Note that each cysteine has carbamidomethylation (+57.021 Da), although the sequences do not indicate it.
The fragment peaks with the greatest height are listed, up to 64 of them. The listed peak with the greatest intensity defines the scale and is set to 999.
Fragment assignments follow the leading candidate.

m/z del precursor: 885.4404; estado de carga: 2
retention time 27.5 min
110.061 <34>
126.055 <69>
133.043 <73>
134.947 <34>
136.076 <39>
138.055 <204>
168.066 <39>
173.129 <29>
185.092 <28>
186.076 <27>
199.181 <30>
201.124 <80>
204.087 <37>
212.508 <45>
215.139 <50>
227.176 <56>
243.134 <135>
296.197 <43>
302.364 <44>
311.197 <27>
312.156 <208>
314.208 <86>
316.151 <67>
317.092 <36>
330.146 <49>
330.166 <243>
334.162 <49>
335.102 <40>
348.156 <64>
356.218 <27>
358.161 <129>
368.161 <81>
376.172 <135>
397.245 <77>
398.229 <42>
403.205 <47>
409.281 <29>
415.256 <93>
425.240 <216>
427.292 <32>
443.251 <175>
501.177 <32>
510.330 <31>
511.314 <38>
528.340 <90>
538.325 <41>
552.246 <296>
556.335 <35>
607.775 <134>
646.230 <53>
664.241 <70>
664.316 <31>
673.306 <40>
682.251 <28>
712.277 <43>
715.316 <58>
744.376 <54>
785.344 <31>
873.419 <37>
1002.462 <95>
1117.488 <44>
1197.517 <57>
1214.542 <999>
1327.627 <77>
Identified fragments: 173.129: int. SL-CO, 199.181: int. LL-CO, 201.124: int. SL, 215.139: a2, 227.176: int. LL, 243.134: b2, 296.197: int. SLL-H2O, 312.156: b3-H2O, 314.208: int. SLL, 330.166: b3, 403.205: y3, 415.256: a4, 425.240: b4-H2O, 443.251: b4, 528.340: a5, 538.325: b5-H2O, 556.335: b5, 607.775: y10(2+), 664.316: y11(2+), 744.376: y6, 873.419: y7, 1002.462: y8, 1117.488: y9, 1197.517: y10-NH3, 1214.542: y10, 1327.627: y11
Proposed sequence: LESLLPDEENQVNNR - very strong
Modifications: none; Elemental formula: C73H120N22O29; Theoretical neutral mass: 1768.8592 Da; Error: +4.0 ppm; Matched intensity: 58%; Backbone bonds with an ion: 9 of 14; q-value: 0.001; Taxon: Legionella pneumophila; Stretches of unproven order: L1-E2, N10-V12, N13-R15

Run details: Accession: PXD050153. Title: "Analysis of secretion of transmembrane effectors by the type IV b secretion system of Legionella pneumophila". Source organism: Legionella pneumophila. Sucrose gradient membrane fractionation into 12 fractions, optional 8 M urea extraction, SDS-PAGE, in-gel trypsin/chymotrypsin digestion; Easy-nLC 1200 reversed phase 57 or 87 min gradient, Q Exactive HF data-dependent HCD. Enzyme: trypsin. Ion dissociation was performed by HCD.